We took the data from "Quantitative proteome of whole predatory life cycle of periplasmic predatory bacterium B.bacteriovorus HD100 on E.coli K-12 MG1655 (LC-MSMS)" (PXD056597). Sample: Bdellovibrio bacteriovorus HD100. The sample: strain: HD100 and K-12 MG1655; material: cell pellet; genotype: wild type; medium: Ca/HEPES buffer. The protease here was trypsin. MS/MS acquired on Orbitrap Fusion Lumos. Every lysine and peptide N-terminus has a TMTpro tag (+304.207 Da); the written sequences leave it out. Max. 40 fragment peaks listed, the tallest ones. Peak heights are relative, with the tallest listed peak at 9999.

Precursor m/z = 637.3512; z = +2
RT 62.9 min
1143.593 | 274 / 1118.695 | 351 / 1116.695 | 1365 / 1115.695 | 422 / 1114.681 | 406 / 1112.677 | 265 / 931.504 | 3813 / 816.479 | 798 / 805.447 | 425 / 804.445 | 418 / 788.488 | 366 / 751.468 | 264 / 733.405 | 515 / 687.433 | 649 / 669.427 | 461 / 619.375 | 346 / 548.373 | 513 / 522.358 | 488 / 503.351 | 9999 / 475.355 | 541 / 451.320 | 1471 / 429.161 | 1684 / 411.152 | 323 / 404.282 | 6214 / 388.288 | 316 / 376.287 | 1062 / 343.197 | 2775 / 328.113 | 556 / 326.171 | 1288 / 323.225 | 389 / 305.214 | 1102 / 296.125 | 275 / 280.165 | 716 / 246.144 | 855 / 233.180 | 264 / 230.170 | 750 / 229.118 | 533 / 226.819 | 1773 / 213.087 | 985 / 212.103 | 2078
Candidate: VVPSEDPNL
Confidence in the match: firm, 99%
Chemical formula: C50[13C]7H93N11[15N]2O19; Calculated monoisotopic mass: 1272.6886 Da; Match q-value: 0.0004; Protein: Uncharacterized protein (Bd3761, Q6MH04)
Assigned peaks:
246.144: y2+
343.197: y3+
404.282: b1+
503.351: b2+
687.433: b4+
816.479: b5+
931.504: b6+
229.118: y2-NH3+
326.171: y3-NH3+
669.427: b4-H2O+
376.287: a1+
475.355: a2+
788.488: a5+
212.103: internal PN
213.087: internal DP
429.161: internal PSED
305.214: whole tag